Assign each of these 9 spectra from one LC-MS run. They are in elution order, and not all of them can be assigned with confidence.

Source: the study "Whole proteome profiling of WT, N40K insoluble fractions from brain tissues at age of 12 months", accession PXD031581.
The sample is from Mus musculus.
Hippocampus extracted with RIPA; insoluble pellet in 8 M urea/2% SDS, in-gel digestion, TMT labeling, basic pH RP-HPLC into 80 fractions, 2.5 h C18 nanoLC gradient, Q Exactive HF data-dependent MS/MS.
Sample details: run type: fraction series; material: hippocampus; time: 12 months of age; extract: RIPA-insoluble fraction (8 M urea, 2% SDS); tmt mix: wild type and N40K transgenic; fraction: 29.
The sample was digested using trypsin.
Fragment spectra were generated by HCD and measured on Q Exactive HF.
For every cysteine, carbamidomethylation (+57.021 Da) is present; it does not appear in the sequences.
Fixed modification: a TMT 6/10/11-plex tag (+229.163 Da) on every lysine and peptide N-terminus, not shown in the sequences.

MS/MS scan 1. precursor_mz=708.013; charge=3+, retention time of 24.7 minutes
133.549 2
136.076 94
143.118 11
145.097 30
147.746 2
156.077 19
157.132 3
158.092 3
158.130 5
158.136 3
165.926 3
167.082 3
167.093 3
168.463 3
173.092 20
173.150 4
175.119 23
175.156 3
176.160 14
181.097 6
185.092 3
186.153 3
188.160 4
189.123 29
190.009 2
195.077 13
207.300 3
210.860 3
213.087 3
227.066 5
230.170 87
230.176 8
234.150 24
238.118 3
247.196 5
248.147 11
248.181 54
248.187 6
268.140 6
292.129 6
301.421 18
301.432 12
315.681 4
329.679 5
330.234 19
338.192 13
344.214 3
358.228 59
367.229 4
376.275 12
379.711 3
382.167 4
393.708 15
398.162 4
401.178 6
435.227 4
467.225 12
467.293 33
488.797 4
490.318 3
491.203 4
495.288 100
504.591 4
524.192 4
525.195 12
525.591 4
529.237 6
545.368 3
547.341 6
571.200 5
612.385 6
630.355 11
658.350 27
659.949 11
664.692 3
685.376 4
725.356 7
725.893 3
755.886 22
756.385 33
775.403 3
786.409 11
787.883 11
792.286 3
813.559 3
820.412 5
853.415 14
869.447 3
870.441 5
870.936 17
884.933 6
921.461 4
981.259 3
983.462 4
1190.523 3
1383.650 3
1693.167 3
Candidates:
1. QHYQM[Oxidation]IQREDQETAV via the M+1 peak - good, 95%
Intensity explained: 47%
Species: Mus musculus
Assignments:
y2+ 189.123
b1+ 358.228
b2+ 495.288
b2++ 248.147
b3+ 658.350
b3++ 329.679
b4+ 786.409
b4++ 393.708
b5++ 467.225
b10++ 787.883
b5-CH4SO+ 869.447
a1+ 330.234
a2+ 467.293
a3+ 630.355
int(RED) 401.178
int(QRED) 529.237
immonium Y 136.076
whole tag 230.170

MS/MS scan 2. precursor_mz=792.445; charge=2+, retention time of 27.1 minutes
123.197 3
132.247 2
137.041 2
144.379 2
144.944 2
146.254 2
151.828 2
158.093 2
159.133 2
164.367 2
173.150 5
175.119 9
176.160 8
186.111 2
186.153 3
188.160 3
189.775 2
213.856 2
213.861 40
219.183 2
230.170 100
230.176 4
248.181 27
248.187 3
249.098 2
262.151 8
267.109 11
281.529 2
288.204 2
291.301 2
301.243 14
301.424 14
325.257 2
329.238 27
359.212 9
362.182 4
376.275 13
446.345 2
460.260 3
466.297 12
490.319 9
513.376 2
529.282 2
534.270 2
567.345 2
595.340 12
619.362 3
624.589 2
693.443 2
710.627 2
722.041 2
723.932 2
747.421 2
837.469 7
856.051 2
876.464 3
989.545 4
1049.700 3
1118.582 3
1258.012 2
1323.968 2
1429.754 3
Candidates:
1. VHELEQQ[Deamidated]NK - good, 95%
Intensity explained: 50%
Species: Mus musculus
Assignments:
y1+ 376.275
y2+ 490.319
y3+ 619.362
y4+ 747.421
y5+ 876.464
y6+ 989.545
y7+ 1118.582
b1+ 329.238
b2+ 466.297
b3+ 595.340
b5+ 837.469
a1+ 301.243
a3+ 567.345
whole tag 230.170

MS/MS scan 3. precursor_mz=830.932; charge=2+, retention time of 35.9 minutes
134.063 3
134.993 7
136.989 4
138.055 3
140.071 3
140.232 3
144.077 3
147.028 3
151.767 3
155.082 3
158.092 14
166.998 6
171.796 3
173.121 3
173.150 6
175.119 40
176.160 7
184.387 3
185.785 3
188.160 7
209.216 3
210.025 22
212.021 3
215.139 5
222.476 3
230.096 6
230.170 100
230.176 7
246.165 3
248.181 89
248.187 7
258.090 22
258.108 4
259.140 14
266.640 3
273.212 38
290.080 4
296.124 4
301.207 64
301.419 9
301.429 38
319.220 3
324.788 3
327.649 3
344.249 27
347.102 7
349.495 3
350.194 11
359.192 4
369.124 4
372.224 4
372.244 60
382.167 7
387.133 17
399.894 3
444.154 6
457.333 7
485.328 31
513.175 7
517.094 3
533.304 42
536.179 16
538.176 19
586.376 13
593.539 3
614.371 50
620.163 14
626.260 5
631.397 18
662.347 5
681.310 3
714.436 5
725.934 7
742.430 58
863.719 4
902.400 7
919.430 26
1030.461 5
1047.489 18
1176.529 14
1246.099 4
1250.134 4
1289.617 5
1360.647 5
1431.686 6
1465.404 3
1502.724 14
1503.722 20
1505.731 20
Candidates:
1. AALEQPCEGSLTR - firm, 99%
Intensity explained: 61%
Species: Mus musculus
Assignments:
y1+ 175.119
y5+ 533.304
y6+ 662.347
y8+ 919.430
y9+ 1047.489
y10+ 1176.529
y11+ 1289.617
y12+ 1360.647
b1+ 301.207
b2+ 372.244
b3+ 485.328
b4+ 614.371
b5+ 742.430
y1-NH3+ 158.092
y2-NH3+ 259.140
y3-NH3+ 372.224
y8-NH3+ 902.400
y9-NH3+ 1030.461
a1+ 273.212
a2+ 344.249
a3+ 457.333
a4+ 586.376
a5+ 714.436
int(LT) 215.139
int(PC-CO) 230.096
int(PC) 258.090
int(EQ) 258.108
int(CE) 290.080
int(CEG) 347.102
int(GSLT) 359.192
int(PCE-H2O) 369.124
int(PCE) 387.133
int(PCEG) 444.154
whole tag 230.170

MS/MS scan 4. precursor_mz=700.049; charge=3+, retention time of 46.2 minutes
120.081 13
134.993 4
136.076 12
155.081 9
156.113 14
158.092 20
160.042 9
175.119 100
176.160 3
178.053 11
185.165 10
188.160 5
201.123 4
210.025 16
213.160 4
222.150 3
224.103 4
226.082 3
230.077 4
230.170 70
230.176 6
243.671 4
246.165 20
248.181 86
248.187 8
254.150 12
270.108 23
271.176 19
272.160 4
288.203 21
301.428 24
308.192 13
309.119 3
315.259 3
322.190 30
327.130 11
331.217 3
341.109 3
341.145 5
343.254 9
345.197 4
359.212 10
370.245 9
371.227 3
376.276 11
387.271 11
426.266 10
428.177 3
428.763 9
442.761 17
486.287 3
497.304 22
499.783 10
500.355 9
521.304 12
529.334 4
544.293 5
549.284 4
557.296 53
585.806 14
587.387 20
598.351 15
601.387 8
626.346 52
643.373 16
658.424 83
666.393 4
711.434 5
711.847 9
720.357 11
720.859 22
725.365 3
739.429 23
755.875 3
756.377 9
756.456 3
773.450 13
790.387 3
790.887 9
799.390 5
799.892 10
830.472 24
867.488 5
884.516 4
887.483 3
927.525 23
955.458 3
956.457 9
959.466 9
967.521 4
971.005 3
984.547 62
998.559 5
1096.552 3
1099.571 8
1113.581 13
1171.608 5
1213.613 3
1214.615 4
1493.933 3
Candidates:
1. GRAELQNDGPGDASLVLR via the M+1 peak - firm, 99%
Intensity explained: 70%
Species: Mus musculus
Assignments:
y1+ 175.119
y2+ 288.203
y3+ 387.271
y4+ 500.355
y5+ 587.387
y6+ 658.424
y7+ 773.450
y8+ 830.472
y9+ 927.525
y10+ 984.547
y11+ 1099.571
y12+ 1213.613
b2++ 222.150
b4+ 643.373
b4++ 322.190
b5+ 756.456
b6+ 884.516
b6++ 442.761
b7+ 998.559
b7++ 499.783
b8+ 1113.581
b8++ 557.296
b9++ 585.806
b12++ 720.357
b13++ 755.875
b14++ 799.390
y1-NH3+ 158.092
y2-NH3+ 271.176
y3-NH3+ 370.245
y10-NH3+ 967.521
b2-NH3+ 426.266
b3-NH3+ 497.304
b4-NH3+ 626.346
b5-NH3+ 739.429
b6-NH3+ 867.488
b8-NH3+ 1096.552
b12-NH3++ 711.847
b14-H2O++ 790.387
int(GP) 155.081
int(LV-CO) 185.165
int(SL) 201.123
int(LV) 213.160
int(ND) 230.077
int(ASL-H2O) 254.150
int(DGP) 270.108
int(ASL) 272.160
int(DGPG) 327.130
int(PGDA) 341.145
int(ASLV) 371.227
int(PGDAS) 428.177
whole tag 230.170
b12++ isotope 720.859
b13++ isotope 756.377
b14-H2O++ isotope 790.887
b14++ isotope 799.892
y12+ isotope 1214.615

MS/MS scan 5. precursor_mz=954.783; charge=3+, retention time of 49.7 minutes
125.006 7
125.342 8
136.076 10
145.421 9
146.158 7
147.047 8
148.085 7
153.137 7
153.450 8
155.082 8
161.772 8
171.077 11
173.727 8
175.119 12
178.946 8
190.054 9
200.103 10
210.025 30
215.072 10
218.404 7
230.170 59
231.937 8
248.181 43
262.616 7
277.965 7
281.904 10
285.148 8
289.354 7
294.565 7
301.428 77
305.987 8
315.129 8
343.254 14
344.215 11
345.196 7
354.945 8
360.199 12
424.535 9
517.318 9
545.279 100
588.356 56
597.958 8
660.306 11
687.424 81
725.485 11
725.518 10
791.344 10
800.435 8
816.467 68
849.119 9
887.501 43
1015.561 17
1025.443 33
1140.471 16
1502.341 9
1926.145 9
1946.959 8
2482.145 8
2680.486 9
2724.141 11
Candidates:
1. LSSAVEAQSSTESAQDAYM[Oxidation]DGQGQR via the M+1 peak - good, 90%
Intensity explained: 49%
Assignments:
y1+ 175.119
y3+ 360.199
y5+ 545.279
y6+ 660.306
b1+ 343.254
b3+ 517.318
b4+ 588.356
b5+ 687.424
b6+ 816.467
b7+ 887.501
b8+ 1015.561
int(AQ) 200.103
int(AQD) 315.129
immonium Y 136.076
whole tag 230.170

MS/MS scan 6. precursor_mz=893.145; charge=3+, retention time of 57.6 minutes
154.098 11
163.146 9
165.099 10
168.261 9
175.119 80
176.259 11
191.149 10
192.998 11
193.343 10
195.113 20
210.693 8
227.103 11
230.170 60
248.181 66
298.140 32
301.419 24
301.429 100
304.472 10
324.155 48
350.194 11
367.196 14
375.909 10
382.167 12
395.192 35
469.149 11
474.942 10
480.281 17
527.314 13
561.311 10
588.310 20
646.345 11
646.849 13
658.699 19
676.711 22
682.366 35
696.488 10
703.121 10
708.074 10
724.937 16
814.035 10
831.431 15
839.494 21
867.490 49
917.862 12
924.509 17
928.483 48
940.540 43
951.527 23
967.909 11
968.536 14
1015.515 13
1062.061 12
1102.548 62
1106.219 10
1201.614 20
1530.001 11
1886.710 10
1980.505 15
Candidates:
1. RGTPPETPPEALVSSPGSVVQADR via the M+1 peak - good, 90%
Intensity explained: 47%
Species: Mus musculus
Assignments:
y1+ 175.119
y5+ 588.310
y8+ 831.431
y9+ 928.483
y10+ 1015.515
y11+ 1102.548
y12+ 1201.614
b6+ 867.490
b7+ 968.536
b10++ 646.345
b3-NH3+ 527.314
a6+ 839.494
a7+ 940.540
int(PEA) 298.140
int(PPE) 324.155
int(PPEA) 395.192
whole tag 230.170
b10++ isotope 646.849

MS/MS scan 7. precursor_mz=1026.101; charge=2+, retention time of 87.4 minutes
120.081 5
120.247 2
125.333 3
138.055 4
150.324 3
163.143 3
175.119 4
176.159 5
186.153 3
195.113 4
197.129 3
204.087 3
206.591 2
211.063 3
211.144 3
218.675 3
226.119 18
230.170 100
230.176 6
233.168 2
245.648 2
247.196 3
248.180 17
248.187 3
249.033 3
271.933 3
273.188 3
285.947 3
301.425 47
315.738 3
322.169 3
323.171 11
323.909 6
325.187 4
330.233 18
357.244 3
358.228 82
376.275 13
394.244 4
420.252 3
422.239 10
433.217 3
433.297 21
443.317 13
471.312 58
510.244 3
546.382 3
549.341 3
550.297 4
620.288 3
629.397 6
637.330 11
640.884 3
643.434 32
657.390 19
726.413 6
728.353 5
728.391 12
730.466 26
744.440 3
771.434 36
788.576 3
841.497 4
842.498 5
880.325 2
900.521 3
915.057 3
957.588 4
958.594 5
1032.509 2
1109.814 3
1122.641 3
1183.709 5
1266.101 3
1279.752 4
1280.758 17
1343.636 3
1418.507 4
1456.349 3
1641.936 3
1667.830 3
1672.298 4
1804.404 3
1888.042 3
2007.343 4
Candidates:
1. QLWNPPQVQSPLGK via the M+1 peak - firm, 99%
Intensity explained: 67%
Species: Mus musculus
Assignments:
y1+ 376.275
y2+ 433.297
y3+ 546.382
y4+ 643.434
y5+ 730.466
y7+ 957.588
y10+ 1279.752
b1+ 358.228
b2+ 471.312
b3+ 657.390
b4+ 771.434
y6-NH3+ 841.497
a1+ 330.233
a2+ 443.317
a3+ 629.397
int(PP) 195.113
int(PL) 211.144
int(PQ) 226.119
int(PPQ) 323.171
int(PQV) 325.187
int(PPQV) 422.239
int(PPQVQ) 550.297
int(PPQVQS) 637.330
whole tag 230.170
y6-NH3+ isotope 842.498
y7+ isotope 958.594
y10+ isotope 1280.758

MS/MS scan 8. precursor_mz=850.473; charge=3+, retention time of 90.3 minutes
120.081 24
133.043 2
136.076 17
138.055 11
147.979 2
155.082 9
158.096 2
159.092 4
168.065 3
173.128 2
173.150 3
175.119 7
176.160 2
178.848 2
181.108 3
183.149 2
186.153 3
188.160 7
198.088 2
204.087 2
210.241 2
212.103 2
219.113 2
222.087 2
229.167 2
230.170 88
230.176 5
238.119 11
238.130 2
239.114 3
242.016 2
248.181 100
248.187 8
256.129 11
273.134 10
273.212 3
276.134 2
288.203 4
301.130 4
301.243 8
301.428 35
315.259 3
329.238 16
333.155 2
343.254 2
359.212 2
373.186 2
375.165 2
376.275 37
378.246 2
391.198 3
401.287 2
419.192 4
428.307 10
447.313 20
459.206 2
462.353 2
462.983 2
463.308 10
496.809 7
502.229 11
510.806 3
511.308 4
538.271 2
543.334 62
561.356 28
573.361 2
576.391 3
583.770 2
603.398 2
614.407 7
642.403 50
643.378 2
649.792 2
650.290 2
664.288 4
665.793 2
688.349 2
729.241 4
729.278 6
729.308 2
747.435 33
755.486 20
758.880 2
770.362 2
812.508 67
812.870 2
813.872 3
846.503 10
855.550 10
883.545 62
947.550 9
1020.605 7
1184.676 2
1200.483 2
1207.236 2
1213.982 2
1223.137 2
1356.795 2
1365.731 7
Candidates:
1. VVDVIGAHYPGTYTVWNAK via the M+1 peak - firm, 99%
Intensity explained: 63%
Species: Mus musculus
Assignments:
y1+ 376.275
y2+ 447.313
y3+ 561.356
y4+ 747.435
y5+ 846.503
y6+ 947.550
y10+ 1365.731
b1+ 329.238
b2+ 428.307
b3+ 543.334
b4+ 642.403
b5+ 755.486
b6+ 812.508
b7+ 883.545
b8+ 1020.605
b8++ 510.806
a1+ 301.243
a4+ 614.407
a7+ 855.550
int(PG) 155.082
int(PGT-H2O) 238.119
int(PGT) 256.129
int(HY-CO) 273.134
int(HY) 301.130
int(YPGT) 419.192
immonium Y 136.076
immonium W 159.092
whole tag 230.170
b8++ isotope 511.308

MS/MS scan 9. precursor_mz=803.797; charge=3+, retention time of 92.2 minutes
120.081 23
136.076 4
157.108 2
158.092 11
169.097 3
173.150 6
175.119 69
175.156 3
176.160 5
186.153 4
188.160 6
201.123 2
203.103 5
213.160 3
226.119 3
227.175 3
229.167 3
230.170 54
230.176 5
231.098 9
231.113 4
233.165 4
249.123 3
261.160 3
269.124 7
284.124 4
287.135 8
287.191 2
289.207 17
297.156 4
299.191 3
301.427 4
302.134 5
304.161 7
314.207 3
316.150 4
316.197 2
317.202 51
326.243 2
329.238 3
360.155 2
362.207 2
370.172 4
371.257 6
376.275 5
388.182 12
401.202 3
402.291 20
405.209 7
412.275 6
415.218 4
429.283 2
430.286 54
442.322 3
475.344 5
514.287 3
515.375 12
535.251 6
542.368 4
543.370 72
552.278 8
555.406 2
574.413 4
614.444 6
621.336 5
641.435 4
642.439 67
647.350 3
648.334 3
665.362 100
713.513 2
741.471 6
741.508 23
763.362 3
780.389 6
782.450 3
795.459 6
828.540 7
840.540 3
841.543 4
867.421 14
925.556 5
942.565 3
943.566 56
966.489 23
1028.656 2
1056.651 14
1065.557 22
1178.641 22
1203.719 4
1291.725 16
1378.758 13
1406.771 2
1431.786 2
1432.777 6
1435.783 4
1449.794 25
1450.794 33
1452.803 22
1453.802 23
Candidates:
1. VILGEVFSDYSPAQVVVK via the M+1 peak - speculative, 35%
2. KYARFFISNLASFTER via the M+1 peak - speculative, 10%
3. other - tentative, 55%
Assignments for the first candidate:
y1+ 376.275
y2+ 475.344
y3+ 574.413
y8+ 1056.651
b1+ 329.238
b2+ 442.322
b3+ 555.406
b5+ 741.471
b6+ 840.540
immonium F 120.081
immonium Y 136.076
whole tag 230.170
b6+ isotope 841.543